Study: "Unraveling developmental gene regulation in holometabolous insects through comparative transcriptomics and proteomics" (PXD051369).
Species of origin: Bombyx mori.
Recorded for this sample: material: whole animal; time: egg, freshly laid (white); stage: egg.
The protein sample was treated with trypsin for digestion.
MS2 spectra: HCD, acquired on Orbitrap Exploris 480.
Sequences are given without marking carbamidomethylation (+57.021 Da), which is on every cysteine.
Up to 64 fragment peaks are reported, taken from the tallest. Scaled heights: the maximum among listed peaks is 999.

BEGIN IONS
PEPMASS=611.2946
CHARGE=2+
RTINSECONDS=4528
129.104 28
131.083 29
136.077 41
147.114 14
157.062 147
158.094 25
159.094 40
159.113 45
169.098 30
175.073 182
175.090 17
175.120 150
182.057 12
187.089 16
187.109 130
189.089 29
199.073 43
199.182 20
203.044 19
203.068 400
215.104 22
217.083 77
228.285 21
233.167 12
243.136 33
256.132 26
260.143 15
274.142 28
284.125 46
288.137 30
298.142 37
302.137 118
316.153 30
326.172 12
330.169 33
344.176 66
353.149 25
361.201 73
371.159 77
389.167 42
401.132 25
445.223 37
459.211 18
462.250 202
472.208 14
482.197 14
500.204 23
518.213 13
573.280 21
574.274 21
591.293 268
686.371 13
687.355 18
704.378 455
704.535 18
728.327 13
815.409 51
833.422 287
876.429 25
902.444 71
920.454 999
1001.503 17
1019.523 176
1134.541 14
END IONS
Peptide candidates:
- SDVSELETWR (0.99)
Mods: none | Precursor mass error: +6.0 ppm | Share of listed intensity explained: 89% | Backbone bonds with an ion: 9 of 9
Peak annotations: {"158.09": "y1-NH3", "159.09": "imm W", "159.11": "internal VS-CO", "169.10": "internal VS-H2O", "175.07": "a2", "175.12": "y1", "187.11": "internal VS", "189.09": "internal SE-CO", "199.07": "internal SE-H2O", "203.07": "b2", "215.10": "internal DV", "217.08": "internal SE", "243.14": "internal EL", "260.14": "internal TW-CO", "274.14": "a3", "284.13": "b3-H2O", "288.14": "internal TW", "298.14": "internal VSE-H2O", "302.14": "b3", "316.15": "internal VSE", "330.17": "internal SEL", "344.18": "y2-NH3", "361.20": "y2", "371.16": "b4-H2O", "389.17": "b4", "445.22": "y3-NH3", "459.21": "internal SELE", "462.25": "y3", "500.20": "b5-H2O", "518.21": "b5", "573.28": "y4-H2O", "591.29": "y4", "686.37": "y5-H2O", "687.36": "y5-NH3", "704.38": "y5", "815.41": "y6-H2O", "833.42": "y6", "902.44": "y7-H2O", "920.45": "y7", "1001.50": "y8-H2O", "1019.52": "y8", "1134.54": "y9"}